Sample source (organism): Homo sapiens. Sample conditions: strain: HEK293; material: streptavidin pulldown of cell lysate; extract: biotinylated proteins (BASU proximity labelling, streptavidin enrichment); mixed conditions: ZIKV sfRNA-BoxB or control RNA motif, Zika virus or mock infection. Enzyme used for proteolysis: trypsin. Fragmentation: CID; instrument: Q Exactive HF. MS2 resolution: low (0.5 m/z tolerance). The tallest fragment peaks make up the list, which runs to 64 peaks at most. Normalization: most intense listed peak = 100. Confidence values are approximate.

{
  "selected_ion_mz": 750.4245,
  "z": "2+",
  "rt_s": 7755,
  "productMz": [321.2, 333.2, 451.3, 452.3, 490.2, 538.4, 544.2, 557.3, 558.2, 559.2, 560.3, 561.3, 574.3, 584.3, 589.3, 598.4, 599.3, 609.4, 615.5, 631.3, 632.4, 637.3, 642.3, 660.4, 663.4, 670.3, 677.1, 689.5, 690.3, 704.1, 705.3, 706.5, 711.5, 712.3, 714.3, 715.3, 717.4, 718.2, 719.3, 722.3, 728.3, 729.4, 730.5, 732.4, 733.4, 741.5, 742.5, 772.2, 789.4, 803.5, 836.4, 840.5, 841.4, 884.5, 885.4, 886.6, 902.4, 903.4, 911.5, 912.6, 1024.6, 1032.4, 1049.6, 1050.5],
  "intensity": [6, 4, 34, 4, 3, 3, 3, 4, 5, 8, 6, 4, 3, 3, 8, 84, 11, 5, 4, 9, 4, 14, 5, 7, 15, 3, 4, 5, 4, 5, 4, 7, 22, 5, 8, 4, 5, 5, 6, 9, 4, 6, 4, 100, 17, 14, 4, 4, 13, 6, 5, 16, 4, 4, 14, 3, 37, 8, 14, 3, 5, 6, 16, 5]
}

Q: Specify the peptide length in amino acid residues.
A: 10 amino acid residues.

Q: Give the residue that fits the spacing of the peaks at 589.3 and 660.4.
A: Gap: 71.1 | Match: alanine (A) | Residue mass: 71.0

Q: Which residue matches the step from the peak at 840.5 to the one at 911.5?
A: The gap amounts to 71.0; the matching residue is alanine (A) at residue mass 71.0.

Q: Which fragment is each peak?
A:
598.4,y2
902.4,b8
451.3,y1
711.5,y3
1049.6,b9
840.5,y4
741.5,parent-H2O^2
911.5,y5
885.4,b8-NH3
789.4,b7
599.3,y2 M+1
589.3,b5
903.4,b8 M+1
660.4,b6
1032.4,b9-NH3
712.3,y3 M+1
1024.6,y6
642.3,b6-H2O
1050.5,b9 M+1
884.5,b8-H2O
452.3,y1 M+1
841.4,y4 M+1
912.6,y5 M+1

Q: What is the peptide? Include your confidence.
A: VNDFLAEIFK(tmtpro)
Confidence: confident
Competing matches: none in contention